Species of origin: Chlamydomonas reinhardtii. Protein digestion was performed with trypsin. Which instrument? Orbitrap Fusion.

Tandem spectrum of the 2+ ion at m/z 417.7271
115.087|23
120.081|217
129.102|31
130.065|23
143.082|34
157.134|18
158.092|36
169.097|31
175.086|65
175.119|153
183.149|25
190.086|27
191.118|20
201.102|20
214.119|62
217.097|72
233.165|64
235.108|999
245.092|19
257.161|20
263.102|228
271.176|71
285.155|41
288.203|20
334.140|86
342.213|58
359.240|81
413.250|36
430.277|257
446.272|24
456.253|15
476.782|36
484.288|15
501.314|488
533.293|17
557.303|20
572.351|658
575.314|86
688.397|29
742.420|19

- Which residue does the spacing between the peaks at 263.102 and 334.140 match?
  gap=71.038; residue=alanine (A); residue mass=71.037

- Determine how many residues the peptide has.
  Residue count: 8.

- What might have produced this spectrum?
  DFAAAALR - very strong

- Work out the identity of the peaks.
  - y1, 175.119
- y2, 288.203
- y3, 359.240
- y4, 430.277
- y5, 501.314
- y6, 572.351
- b2, 263.102
- b3, 334.140
- y1-17, 158.092
- y2-17, 271.176
- y3-17, 342.213
- y4-17, 413.250
- y5-17, 484.288
- b2-18, 245.092
- a2, 235.108
- internal AA-28, 115.087
- internal AA, 143.082
- internal AAA, 214.119
- internal AAAA, 285.155
- imm(F), 120.081

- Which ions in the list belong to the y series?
  y1, y2, y3, y4, y5 and y6.

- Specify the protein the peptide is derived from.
  NADH:flavin oxidoreductase/NADH oxidase N-terminal domain-containing protein (CHLRE_17g727300v5, A8J6R7), residues 163 to 170.

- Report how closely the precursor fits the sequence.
  Calculation gives m/z 417.7271, hence an error of +0.1 ppm.

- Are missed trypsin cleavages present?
  None were missed.